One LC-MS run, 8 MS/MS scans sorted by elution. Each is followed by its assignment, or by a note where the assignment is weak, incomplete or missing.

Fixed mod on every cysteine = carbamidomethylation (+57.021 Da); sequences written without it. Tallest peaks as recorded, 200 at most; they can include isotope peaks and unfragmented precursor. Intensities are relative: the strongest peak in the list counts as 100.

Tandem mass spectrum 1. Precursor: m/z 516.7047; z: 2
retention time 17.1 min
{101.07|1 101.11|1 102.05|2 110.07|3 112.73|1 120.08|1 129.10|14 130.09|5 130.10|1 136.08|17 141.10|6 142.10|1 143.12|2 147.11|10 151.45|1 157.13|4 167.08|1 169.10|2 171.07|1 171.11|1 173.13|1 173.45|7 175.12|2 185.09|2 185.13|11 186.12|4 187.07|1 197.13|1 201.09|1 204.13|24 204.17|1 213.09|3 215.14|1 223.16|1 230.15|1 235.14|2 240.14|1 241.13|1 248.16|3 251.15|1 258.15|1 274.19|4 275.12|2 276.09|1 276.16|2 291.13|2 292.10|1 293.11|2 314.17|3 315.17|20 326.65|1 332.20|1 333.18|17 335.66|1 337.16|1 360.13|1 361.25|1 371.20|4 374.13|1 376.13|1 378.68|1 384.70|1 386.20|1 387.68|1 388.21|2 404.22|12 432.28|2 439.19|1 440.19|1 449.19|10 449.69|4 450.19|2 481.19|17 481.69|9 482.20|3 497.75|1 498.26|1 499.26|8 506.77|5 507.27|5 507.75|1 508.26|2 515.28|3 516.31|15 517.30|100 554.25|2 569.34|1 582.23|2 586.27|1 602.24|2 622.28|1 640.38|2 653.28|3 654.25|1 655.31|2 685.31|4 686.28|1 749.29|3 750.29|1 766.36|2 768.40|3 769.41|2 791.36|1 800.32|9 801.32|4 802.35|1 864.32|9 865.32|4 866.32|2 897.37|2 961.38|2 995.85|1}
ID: APDM(+15.99)YM(+31.99)EK
Assignment confidence: high, 90%
Theoretical neutral mass: 1031.3940 Da | Share of listed intensity explained: 29% | Protein match: Fructose-1,6-bisphosphatase (glpX, D5RCD7)
Peak annotations: 147.11 (y1) | 276.16 (y2) | 439.19 (y3) | 602.24 (y4) | 749.29 (y5) | 864.32 (y6) | 961.38 (y7) | 481.19 (y7++) | 169.10 (b2) | 129.10 (y1-H2O) | 130.09 (y1-NH3) | 258.15 (y2-H2O) | 800.32 (y6-CH4SO) | 897.37 (y7-CH4SO) | 449.19 (y7-CH4SO++) | 141.10 (a2) | 101.11 (K immonium) | 102.05 (E immonium) | 136.08 (Y immonium) | 449.69 (y7-CH4SO++ isotope) | 450.19 (y7-CH4SO++ 2nd isotope) | 481.69 (y7++ isotope) | 482.20 (y7++ 2nd isotope) | 750.29 (y5 isotope) | 801.32 (y6-CH4SO isotope) | 865.32 (y6 isotope) | 866.32 (y6 2nd isotope)

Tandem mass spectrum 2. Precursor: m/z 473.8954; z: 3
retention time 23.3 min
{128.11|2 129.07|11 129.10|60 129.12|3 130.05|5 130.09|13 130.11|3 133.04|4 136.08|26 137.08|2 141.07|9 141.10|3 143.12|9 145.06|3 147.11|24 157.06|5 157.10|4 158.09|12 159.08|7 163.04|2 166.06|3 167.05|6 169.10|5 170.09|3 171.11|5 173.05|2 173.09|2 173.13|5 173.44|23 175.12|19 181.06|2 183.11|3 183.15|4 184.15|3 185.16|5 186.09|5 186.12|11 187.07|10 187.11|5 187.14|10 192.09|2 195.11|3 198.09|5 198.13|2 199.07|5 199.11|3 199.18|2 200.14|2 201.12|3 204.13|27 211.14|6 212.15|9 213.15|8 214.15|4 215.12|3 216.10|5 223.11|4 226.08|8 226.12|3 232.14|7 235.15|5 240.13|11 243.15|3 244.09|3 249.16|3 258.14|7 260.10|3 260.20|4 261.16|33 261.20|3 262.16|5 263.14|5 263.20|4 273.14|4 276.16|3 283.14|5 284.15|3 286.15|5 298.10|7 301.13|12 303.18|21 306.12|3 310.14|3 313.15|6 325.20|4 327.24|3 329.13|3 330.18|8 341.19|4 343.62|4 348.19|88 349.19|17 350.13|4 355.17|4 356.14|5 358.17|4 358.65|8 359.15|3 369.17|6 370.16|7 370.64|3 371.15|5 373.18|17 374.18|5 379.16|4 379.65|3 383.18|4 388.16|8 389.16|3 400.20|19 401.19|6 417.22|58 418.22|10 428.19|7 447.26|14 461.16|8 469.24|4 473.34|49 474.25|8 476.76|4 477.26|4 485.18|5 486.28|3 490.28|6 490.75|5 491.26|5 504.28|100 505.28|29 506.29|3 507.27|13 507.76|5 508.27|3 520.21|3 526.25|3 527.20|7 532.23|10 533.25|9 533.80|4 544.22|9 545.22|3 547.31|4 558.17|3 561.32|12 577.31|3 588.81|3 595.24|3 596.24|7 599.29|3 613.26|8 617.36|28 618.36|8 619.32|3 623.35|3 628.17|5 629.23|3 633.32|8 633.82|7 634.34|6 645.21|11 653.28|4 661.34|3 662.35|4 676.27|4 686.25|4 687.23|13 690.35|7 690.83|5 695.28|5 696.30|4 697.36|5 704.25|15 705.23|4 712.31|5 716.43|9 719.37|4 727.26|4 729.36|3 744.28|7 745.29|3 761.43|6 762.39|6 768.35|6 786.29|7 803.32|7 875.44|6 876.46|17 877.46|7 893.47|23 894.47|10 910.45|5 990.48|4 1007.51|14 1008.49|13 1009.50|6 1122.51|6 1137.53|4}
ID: (+42.01)-NSYHCVIGVSGGK
Assignment confidence: high, 90%
Theoretical neutral mass: 1418.6612 Da | Share of listed intensity explained: 42% | Protein match: N-acetyl sugar amidotransferase (HMPREF0397_1941, D5RFF6)
Peak annotations: 147.11 (y1) | 204.13 (y2) | 261.16 (y3) | 348.19 (y4) | 447.26 (y5) | 504.28 (y6) | 617.36 (y7) | 716.43 (y8) | 876.46 (y9) | 507.27 (y10++) | 157.06 (b1) | 544.22 (b4) | 704.25 (b5) | 803.32 (b6) | 129.10 (y1-H2O) | 130.09 (y1-NH3) | 186.12 (y2-H2O) | 187.11 (y2-NH3) | 243.15 (y3-H2O) | 330.18 (y4-H2O) | 226.08 (b2-H2O) | 343.62 (b5-H2O++) | 786.29 (b6-NH3) | 129.07 (a1) | 216.10 (a2) | 379.16 (a3) | 143.12 (IG-CO internal) | 145.06 (SG internal) | 157.10 (GV internal) | 171.11 (IG internal) | 273.14 (YH-CO internal) | 298.10 (HC internal) | 301.13 (YH internal) | 388.16 (SYH internal) | 461.16 (YHC internal) | 133.04 (C(cam) immonium) | 136.08 (Y immonium) | 137.08 (Y immonium isotope) | 349.19 (y4 isotope) | 505.28 (y6 isotope) | 506.29 (y6 2nd isotope) | 507.76 (y10++ isotope) | 508.27 (y10++ 2nd isotope) | 545.22 (b4 isotope) | 618.36 (y7 isotope) | 877.46 (y9 isotope)

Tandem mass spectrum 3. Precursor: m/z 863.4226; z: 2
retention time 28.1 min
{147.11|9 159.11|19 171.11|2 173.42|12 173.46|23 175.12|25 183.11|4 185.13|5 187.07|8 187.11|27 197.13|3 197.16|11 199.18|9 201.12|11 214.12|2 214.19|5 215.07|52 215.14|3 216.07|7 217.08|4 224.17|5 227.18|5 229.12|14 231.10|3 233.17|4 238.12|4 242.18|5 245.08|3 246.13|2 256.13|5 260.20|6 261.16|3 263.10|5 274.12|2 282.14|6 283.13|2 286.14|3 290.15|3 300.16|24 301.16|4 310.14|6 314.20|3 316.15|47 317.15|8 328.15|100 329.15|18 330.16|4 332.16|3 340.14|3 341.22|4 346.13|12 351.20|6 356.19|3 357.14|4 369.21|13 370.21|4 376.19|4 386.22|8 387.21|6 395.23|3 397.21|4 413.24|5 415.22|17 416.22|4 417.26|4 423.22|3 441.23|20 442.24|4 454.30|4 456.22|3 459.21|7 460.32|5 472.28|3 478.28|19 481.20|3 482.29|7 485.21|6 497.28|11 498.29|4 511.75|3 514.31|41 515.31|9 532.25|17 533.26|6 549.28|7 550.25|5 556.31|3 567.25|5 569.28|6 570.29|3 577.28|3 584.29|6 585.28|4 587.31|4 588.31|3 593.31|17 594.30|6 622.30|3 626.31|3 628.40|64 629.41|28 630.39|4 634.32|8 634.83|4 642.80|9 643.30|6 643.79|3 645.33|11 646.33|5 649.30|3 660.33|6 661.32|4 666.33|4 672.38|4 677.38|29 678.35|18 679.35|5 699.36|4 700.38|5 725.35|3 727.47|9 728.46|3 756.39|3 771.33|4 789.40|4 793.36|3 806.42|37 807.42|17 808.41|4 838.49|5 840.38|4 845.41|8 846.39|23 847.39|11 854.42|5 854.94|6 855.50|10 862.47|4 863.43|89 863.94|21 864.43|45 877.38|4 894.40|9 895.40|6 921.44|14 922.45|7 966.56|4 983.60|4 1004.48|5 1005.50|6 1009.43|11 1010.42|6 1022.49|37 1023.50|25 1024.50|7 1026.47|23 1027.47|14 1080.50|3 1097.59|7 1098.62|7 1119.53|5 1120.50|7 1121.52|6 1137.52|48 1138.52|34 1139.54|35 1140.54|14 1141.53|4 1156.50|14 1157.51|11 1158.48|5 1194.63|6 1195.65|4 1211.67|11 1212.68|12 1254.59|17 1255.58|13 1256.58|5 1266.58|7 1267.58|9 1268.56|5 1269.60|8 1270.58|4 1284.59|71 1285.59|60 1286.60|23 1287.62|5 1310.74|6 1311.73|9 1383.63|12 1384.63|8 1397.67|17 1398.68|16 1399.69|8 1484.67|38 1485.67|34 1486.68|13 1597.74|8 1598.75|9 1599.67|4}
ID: KITEDLYW(+31.99)IGANDR
Assignment confidence: high, 90%
Theoretical neutral mass: 1724.8370 Da | Share of listed intensity explained: 23% | Protein match: Metallo-beta-lactamase domain protein (HMPREF0397_1186, D5RDA1)
Peak annotations: 175.12 (y1) | 290.15 (y2) | 532.25 (y5) | 645.33 (y6) | 1026.47 (y8) | 1139.54 (y9) | 1254.59 (y10) | 1383.63 (y11) | 1484.67 (y12) | 1597.74 (y13) | 242.18 (b2) | 472.28 (b4) | 587.31 (b5) | 700.38 (b6) | 1194.63 (b9) | 626.31 (b10++) | 846.39 (y7-NH3) | 1009.43 (y8-NH3) | 1121.52 (y9-H2O) | 224.17 (b2-H2O) | 423.22 (b7-H2O++) | 214.19 (a2) | 854.42 (parent-H2O++) | 863.43 (parent++) | 533.26 (y5 isotope) | 847.39 (y7-NH3 isotope) | 863.94 (parent++ isotope) | 1027.47 (y8 isotope) | 1140.54 (y9 isotope) | 1255.58 (y10 isotope) | 1256.58 (y10 2nd isotope) | 1384.63 (y11 isotope) | 1485.67 (y12 isotope) | 1486.68 (y12 2nd isotope) | 1598.75 (y13 isotope)

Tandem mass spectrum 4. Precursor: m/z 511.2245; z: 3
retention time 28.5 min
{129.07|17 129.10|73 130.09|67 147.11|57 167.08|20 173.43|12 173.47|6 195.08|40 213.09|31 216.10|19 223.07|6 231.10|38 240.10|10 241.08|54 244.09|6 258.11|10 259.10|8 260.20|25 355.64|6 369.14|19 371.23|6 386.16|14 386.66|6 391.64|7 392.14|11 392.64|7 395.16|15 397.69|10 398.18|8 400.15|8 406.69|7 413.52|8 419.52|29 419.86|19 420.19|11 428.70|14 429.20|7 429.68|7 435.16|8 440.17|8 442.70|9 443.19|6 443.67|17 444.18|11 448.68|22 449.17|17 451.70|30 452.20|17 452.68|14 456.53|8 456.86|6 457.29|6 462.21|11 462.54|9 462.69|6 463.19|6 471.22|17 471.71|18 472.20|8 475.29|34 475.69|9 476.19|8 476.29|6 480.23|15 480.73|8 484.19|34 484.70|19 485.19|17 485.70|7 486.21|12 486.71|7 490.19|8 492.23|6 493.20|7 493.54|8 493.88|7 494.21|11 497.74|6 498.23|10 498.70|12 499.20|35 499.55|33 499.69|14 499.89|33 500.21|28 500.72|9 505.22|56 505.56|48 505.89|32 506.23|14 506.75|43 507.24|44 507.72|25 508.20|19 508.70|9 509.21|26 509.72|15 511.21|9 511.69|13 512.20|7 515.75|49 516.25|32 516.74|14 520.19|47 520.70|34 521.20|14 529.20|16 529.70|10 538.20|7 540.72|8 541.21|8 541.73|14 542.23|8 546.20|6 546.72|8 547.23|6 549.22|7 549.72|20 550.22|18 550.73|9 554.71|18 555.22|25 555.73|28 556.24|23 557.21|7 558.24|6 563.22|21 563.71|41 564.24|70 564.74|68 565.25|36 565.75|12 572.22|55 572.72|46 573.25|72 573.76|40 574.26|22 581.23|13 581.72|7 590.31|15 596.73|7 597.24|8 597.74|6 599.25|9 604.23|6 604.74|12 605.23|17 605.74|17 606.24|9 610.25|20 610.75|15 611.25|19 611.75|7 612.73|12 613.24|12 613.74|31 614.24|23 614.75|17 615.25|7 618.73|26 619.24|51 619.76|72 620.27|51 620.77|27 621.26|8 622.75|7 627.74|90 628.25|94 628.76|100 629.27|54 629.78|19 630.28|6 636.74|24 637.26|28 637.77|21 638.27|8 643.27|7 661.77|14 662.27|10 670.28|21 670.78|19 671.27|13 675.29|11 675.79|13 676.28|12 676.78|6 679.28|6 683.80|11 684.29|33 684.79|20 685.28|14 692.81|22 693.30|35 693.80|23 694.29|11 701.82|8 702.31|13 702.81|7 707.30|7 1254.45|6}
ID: EEQDAFALDSQLK and a calcium ion in place of two protons (+37.947 Da), position not fixed by the fragments
Assignment confidence: high, 90%
Protein match: Acetyl-CoA C-acetyltransferase (atoB, D5RE94)
Peak annotations: 147.11 (y1) | 260.20 (y2) | 475.29 (y4) | 406.69 (y7++) | 480.23 (y8++) | 515.75 (y9++) | 573.25 (y10++) | 701.82 (y12++) | 259.10 (b2) | 129.10 (y1-H2O) | 130.09 (y1-NH3) | 371.23 (y3-NH3) | 610.25 (y5-H2O) | 397.69 (y7-H2O++) | 398.18 (y7-NH3++) | 471.22 (y8-H2O++) | 471.71 (y8-NH3++) | 506.75 (y9-H2O++) | 507.24 (y9-NH3++) | 692.81 (y12-H2O++) | 693.30 (y12-NH3++) | 241.08 (b2-H2O) | 369.14 (b3-H2O) | 555.22 (b5-H2O) | 1254.45 (b11-H2O) | 231.10 (a2) | 505.22 (parent-H2O+++) | 444.18 (EQDA internal) | 476.29 (y4 isotope) | 480.73 (y8++ isotope) | 505.56 (parent-H2O+++ isotope) | 505.89 (parent-H2O+++ 2nd isotope) | 506.23 (parent-H2O+++ 3rd isotope) | 516.25 (y9++ isotope) | 573.76 (y10++ isotope) | 574.26 (y10++ 2nd isotope) | 693.80 (y12-NH3++ isotope)

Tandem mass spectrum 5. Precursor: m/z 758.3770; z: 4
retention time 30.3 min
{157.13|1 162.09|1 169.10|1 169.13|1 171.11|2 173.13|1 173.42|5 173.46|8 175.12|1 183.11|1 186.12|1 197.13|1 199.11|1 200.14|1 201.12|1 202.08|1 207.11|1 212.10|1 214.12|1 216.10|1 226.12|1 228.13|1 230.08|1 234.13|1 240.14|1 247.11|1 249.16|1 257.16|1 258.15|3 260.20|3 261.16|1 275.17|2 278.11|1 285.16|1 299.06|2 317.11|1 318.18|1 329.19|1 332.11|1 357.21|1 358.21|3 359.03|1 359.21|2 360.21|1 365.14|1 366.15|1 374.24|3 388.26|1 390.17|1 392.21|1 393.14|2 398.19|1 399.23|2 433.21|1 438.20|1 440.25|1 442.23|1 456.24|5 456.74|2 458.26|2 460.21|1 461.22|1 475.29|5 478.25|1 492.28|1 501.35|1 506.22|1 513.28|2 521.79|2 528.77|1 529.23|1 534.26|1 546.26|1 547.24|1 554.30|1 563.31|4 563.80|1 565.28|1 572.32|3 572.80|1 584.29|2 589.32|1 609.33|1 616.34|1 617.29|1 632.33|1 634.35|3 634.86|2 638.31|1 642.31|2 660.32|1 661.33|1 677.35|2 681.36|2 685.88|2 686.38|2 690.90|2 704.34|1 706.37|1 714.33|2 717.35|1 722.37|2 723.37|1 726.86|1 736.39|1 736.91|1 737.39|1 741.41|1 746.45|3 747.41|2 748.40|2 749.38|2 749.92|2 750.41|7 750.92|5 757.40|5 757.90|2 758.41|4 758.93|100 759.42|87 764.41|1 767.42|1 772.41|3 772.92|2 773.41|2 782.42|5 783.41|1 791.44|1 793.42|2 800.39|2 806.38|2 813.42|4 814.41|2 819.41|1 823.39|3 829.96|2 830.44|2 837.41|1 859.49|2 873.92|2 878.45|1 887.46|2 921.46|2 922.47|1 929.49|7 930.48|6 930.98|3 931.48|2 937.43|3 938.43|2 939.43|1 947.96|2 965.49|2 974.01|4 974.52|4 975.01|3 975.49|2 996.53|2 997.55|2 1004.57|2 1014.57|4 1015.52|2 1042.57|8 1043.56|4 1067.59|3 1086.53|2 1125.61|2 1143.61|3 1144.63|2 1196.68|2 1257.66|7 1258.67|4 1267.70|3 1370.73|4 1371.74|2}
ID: TN(+0.98)DKSLYNFSSNDYLSLAHDKDLLQK
Assignment confidence: high, 90%
Theoretical neutral mass: 3029.4618 Da | Share of listed intensity explained: 10% | Protein match: 8-amino-7-oxononanoate synthase (bioF, D5RDM5)
Peak annotations: 275.17 (y2) | 388.26 (y3) | 501.35 (y4) | 859.49 (y7) | 1067.59 (y9) | 1267.70 (y11) | 634.35 (y11++) | 690.90 (y12++) | 772.41 (y13++) | 829.96 (y14++) | 974.01 (y17++) | 332.11 (b3) | 460.21 (b4) | 547.24 (b5) | 660.32 (b6) | 823.39 (b7) | 937.43 (b8) | 257.16 (y2-H2O) | 258.15 (y2-NH3) | 878.45 (y15-NH3++) | 921.46 (y16-H2O++) | 965.49 (y17-NH3++) | 529.23 (b5-H2O) | 642.31 (b6-H2O) | 632.33 (a6) | 772.92 (y13++ isotope) | 938.43 (b8 isotope) | 939.43 (b8 2nd isotope)

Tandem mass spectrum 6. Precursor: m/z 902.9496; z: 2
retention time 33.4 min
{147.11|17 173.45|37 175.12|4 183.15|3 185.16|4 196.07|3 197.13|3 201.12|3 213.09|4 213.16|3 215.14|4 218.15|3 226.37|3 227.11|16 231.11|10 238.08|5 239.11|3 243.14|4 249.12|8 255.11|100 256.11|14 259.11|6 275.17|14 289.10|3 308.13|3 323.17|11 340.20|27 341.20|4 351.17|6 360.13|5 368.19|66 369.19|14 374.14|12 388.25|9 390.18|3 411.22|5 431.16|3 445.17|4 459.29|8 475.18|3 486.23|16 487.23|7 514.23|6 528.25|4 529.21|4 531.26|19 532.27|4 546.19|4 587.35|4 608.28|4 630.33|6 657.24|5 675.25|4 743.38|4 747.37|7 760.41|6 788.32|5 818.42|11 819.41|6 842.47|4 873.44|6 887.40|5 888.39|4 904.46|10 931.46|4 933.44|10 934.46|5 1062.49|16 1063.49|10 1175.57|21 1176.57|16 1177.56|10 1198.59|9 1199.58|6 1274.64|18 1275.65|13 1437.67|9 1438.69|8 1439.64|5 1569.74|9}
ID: (+26.02)-NNLYVIEDACQAIGAK
Assignment confidence: high, 85%
Also possible: other, very low, 15%
Theoretical neutral mass: 1803.8825 Da | Share of listed intensity explained: 58% | Protein match: DegT/DnrJ/EryC1/StrS aminotransferase family protein (degT, D5RFH1)
Peak annotations: 147.11 (y1) | 218.15 (y2) | 275.17 (y3) | 388.25 (y4) | 459.29 (y5) | 587.35 (y6) | 747.37 (y7) | 818.42 (y8) | 933.44 (y9) | 1062.49 (y10) | 1175.57 (y11) | 1274.64 (y12) | 255.11 (b2) | 368.19 (b3) | 531.26 (b4) | 630.33 (b5) | 201.12 (y2-NH3) | 238.08 (b2-NH3) | 351.17 (b3-NH3) | 514.23 (b4-NH3) | 1569.74 (b14-H2O) | 227.11 (a2) | 340.20 (a3) | 185.16 (VI-CO internal) | 213.16 (VI internal) | 215.14 (IE-CO internal) | 243.14 (IE internal) | 289.10 (CQ internal) | 360.13 (ACQ internal) | 341.20 (a3 isotope) | 1063.49 (y10 isotope) | 1176.57 (y11 isotope)

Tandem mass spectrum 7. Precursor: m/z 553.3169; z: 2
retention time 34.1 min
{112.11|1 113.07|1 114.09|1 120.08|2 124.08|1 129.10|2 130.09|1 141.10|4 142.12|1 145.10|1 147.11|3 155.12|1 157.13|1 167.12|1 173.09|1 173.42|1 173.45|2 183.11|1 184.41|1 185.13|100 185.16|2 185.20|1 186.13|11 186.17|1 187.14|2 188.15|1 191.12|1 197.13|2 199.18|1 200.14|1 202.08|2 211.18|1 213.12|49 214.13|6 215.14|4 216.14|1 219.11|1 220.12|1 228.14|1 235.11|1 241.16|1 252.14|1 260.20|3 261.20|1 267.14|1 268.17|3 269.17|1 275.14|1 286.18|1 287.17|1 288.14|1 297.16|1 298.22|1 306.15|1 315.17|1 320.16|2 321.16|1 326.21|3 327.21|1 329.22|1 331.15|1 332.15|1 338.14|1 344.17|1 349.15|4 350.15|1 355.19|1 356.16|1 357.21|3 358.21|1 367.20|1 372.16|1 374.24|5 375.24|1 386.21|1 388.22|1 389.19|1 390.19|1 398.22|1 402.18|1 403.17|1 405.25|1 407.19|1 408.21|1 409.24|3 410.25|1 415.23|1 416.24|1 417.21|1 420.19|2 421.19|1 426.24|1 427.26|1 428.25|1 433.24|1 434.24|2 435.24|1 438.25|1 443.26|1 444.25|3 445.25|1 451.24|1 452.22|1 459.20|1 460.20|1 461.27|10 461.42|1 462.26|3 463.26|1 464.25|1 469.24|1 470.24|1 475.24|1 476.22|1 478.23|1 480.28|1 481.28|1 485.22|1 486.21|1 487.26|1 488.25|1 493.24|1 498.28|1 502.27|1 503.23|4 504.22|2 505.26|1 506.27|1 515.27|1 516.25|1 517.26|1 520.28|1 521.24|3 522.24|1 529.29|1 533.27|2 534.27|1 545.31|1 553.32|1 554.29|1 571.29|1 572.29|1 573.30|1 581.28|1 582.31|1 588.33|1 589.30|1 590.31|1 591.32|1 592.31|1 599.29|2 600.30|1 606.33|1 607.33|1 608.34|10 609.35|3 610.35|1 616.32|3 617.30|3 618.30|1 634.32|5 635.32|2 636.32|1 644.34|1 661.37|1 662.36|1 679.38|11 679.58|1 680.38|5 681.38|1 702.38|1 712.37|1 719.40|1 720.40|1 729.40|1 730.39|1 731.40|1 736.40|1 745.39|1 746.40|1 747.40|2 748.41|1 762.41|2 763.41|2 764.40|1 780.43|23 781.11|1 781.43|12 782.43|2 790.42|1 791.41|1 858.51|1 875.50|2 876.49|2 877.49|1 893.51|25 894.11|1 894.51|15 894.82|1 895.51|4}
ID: (+26.02)-SVITAFSNIK
Assignment confidence: high, 85%
Also possible: other, very low, 15%
Theoretical neutral mass: 1104.6179 Da | Share of listed intensity explained: 77% | Protein match: Acetyl-CoA C-acetyltransferase (atoB, D5RE94)
Peak annotations: 147.11 (y1) | 260.20 (y2) | 374.24 (y3) | 461.27 (y4) | 608.34 (y5) | 679.38 (y6) | 780.43 (y7) | 893.51 (y8) | 213.12 (b2) | 326.21 (b3) | 427.26 (b4) | 129.10 (y1-H2O) | 130.09 (y1-NH3) | 357.21 (y3-NH3) | 443.26 (y4-H2O) | 444.25 (y4-NH3) | 591.32 (y5-NH3) | 661.37 (y6-H2O) | 762.41 (y7-H2O) | 875.50 (y8-H2O) | 438.25 (y8-H2O++) | 409.24 (b4-H2O) | 480.28 (b5-H2O) | 185.13 (a2) | 298.22 (a3) | 553.32 (parent++) | 145.10 (TA-CO internal) | 173.09 (TA internal) | 191.12 (AF-CO internal) | 197.13 (IT-H2O internal) | 200.14 (NI-CO internal) | 202.08 (SN internal) | 215.14 (IT internal) | 219.11 (AF internal) | 228.14 (NI internal) | 235.11 (FS internal) | 268.17 (ITA-H2O internal) | 286.18 (ITA internal) | 288.14 (AFS-H2O internal) | 306.15 (AFS internal) | 315.17 (SNI internal) | 320.16 (TAF internal) | 349.15 (FSN internal) | 407.19 (TAFS internal) | 420.19 (AFSN internal) | 433.24 (ITAF internal) | 120.08 (F immonium) | 186.13 (a2 isotope) | 214.13 (b2 isotope) | 216.14 (IT internal isotope) | 220.12 (AF internal isotope) | 261.20 (y2 isotope) | 269.17 (ITA-H2O internal isotope) | 321.16 (TAF internal isotope) | 327.21 (b3 isotope) | 350.15 (FSN internal isotope) | 358.21 (y3-NH3 isotope) | 375.24 (y3 isotope) | 410.25 (b4-H2O isotope) | 445.25 (y4-NH3 isotope) | 481.28 (b5-H2O isotope) | 609.35 (y5 isotope) | 610.35 (y5 2nd isotope) | 680.38 (y6 isotope) | 681.38 (y6 2nd isotope) | 763.41 (y7-H2O isotope) | 781.43 (y7 isotope) | 782.43 (y7 2nd isotope) | 876.49 (y8-H2O isotope) | 894.51 (y8 isotope) | 895.51 (y8 2nd isotope)

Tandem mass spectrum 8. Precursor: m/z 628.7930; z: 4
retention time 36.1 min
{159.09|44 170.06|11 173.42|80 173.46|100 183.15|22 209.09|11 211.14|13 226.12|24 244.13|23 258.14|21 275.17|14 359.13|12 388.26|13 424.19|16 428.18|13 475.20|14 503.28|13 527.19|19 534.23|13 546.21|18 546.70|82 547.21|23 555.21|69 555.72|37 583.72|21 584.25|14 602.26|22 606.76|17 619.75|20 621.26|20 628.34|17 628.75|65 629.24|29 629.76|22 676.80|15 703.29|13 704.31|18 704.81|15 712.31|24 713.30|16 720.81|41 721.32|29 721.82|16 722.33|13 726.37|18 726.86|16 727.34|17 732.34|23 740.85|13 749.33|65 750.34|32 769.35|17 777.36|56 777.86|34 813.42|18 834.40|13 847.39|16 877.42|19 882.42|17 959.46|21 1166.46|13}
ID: none found

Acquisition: The sample was taken from Fusobacterium nucleatum subsp. nucleatum ATCC 23726. Sample details: strain: ATCC 23726. Protease used: trypsin. Which instrument and fragmentation? Orbitrap Fusion and HCD.